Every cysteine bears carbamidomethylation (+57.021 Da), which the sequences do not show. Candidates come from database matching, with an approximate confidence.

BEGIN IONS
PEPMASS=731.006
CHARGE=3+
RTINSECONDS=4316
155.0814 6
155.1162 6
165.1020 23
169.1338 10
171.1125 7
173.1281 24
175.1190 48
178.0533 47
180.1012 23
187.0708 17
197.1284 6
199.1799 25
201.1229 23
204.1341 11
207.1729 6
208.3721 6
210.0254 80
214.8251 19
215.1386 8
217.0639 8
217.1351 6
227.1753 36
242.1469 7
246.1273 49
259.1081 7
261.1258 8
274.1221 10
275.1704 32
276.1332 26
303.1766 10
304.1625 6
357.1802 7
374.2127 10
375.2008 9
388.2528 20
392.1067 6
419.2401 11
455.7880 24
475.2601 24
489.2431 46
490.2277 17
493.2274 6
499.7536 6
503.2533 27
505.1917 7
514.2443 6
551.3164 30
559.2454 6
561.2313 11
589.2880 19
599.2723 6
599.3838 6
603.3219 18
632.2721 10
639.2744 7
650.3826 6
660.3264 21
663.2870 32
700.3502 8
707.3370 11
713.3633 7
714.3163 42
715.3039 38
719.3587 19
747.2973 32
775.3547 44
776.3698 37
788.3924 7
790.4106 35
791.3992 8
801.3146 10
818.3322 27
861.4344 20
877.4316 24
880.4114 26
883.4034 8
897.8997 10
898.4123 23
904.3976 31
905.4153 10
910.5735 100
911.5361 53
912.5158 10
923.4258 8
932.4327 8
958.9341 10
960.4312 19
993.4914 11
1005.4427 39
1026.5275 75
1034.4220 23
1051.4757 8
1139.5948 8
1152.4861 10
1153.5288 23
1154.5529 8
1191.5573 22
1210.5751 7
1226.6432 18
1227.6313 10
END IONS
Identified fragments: 1026.53 y_10; 747.30 b_7; 275.17 y_3; 551.32 y_5; 818.33 b_8; 880.41 y_17^2+; 388.25 y_4; 1226.64 y_12; 561.23 b_5; 204.13 y_2; 632.27 b_6; 801.31 b_8-NH3; 1139.59 y_11; 261.13 b_2; 197.13 b_2-CH4SO; 650.38 y_6
Top candidate: IM[Oxidation]NGEADAM[Oxidation]SLDGGFVYIAGK
Probability: 0.99
Other possibilities: nothing close
Mods: oxidation on M2 and oxidation on M9; Elemental formula: C94H147N23O33S2; Bond coverage: 14 of 20

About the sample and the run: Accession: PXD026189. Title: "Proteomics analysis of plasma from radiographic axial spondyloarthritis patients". The sample was sourced from Homo sapiens. Recorded for this sample: material: depleted plasma; time: baseline; treatment: none (pre-treatment); clinical group: axial spondyloarthritis, responder. Proteolysis was carried out with trypsin. Acquired on Q Exactive HF.